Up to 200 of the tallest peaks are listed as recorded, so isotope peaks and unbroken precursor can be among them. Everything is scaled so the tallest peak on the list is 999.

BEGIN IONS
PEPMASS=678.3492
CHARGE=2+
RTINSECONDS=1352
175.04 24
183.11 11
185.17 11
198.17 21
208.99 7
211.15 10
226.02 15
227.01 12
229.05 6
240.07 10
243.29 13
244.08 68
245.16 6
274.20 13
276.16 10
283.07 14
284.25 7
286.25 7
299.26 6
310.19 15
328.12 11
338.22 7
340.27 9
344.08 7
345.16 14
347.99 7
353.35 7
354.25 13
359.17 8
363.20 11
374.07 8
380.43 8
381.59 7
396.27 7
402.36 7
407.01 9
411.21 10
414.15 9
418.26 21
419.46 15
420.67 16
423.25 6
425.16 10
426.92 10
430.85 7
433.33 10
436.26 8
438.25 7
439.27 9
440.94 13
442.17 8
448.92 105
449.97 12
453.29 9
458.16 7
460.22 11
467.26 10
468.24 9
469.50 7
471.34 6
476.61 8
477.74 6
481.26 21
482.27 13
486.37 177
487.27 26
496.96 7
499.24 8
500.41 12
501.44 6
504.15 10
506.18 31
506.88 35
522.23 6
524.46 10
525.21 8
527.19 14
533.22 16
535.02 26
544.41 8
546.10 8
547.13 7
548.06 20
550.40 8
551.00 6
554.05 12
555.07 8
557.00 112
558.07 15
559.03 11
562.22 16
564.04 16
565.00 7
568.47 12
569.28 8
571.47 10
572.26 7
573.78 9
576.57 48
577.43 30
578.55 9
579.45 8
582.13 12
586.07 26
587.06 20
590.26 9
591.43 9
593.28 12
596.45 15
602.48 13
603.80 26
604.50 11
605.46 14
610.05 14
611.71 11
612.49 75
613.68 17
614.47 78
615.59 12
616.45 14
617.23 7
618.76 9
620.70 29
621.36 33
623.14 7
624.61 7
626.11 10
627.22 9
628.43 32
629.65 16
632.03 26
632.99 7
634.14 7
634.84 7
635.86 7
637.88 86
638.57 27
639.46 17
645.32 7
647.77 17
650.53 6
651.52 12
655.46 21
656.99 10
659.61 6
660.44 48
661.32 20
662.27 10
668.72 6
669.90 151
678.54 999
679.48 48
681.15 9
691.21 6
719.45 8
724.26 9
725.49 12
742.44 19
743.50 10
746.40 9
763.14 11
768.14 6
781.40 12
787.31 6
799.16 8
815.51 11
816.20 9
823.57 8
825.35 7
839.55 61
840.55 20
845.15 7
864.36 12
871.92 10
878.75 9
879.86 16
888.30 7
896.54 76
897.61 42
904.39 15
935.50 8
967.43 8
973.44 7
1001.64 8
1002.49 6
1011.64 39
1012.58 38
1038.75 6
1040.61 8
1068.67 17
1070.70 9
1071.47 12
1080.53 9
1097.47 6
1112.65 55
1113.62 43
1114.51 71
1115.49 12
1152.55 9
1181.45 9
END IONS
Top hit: DQTDGPQKPLTR 99%
Modifications: none
Mass error: -0.2 ppm
Matched intensity: 23%
Precursor neutral mass: 1354.684 Da
Stretches of unproven order: D1-Q2, P6-Q7
Fragment ions:
- 175.04: y1
- 244.08: b2
- 276.16: y2
- 328.12: b3-NH3
- 345.16: b3
- 448.92: y8 2+
- 460.22: b4
- 486.37: y4
- 487.27: y4 M+1
- 499.24: b5-H2O
- 557.00: y10 2+
- 596.45: y5-H2O
- 614.47: y5
- 615.59: y5 M+1
- 839.55: y7
- 840.55: y7 M+1
- 896.54: y8
- 897.61: y8 M+1
- 967.43: b9
- 1011.64: y9
- 1080.53: b10
- 1112.65: y10
- 1113.62: y10 M+1

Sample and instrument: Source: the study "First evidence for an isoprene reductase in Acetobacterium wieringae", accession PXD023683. Experimental condition: organism: enrichment culture (Acetobacterium wieringae and Comamonas sp.); material: cells; medium: H2/bicarbonate minimal medium; treatment: no isoprene; time: 10 days. Enzyme used for proteolysis: trypsin. MS/MS on Orbitrap Fusion Lumos, fragmentation by HCD. Fragment m/z values are accurate only to about 0.5.